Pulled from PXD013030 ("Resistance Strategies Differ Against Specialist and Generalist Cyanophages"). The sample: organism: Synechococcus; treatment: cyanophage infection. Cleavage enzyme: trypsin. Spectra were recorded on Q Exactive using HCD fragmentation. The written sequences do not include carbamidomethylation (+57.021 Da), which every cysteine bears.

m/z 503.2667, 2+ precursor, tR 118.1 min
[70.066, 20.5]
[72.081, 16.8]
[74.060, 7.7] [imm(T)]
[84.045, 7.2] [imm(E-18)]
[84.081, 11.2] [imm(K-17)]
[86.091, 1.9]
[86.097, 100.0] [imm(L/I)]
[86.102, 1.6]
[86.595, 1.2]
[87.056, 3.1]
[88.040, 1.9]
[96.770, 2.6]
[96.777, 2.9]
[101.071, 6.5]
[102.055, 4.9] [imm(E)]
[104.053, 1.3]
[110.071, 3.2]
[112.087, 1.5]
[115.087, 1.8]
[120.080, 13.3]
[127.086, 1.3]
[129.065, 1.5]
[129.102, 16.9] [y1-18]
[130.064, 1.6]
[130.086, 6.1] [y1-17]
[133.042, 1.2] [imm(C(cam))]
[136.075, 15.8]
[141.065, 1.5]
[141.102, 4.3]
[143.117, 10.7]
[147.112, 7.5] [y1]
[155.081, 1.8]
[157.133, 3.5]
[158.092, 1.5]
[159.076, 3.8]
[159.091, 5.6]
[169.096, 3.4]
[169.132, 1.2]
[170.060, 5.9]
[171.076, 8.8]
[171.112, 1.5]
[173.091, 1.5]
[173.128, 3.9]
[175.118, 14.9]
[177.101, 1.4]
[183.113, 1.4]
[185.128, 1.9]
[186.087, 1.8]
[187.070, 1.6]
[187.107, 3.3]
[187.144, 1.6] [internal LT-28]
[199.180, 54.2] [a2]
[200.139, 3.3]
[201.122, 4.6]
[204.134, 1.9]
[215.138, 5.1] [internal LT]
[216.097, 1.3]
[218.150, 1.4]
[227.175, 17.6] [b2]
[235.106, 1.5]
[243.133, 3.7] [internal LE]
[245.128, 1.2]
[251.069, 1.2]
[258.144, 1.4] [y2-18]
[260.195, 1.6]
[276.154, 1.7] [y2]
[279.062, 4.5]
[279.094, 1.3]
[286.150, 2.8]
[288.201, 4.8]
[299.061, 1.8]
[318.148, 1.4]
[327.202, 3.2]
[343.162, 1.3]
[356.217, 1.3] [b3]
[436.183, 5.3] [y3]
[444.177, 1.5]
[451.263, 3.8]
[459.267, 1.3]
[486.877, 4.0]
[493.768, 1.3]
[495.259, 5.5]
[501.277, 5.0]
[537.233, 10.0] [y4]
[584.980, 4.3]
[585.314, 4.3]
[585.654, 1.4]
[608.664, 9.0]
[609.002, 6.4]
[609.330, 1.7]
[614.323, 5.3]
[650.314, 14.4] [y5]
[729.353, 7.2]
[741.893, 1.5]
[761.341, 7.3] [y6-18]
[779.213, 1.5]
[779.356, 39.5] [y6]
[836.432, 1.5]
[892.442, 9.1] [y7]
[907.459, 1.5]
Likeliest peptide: LLELTCEK
Assignment confidence: confident
Calculated monoisotopic mass: 1004.5212 Da
Error: -2.4 ppm
Share of listed intensity explained: 53%
Bond coverage: 7 of 7
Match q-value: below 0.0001
Precursor neutral mass: 1004.519 Da
Stretches of unproven order: none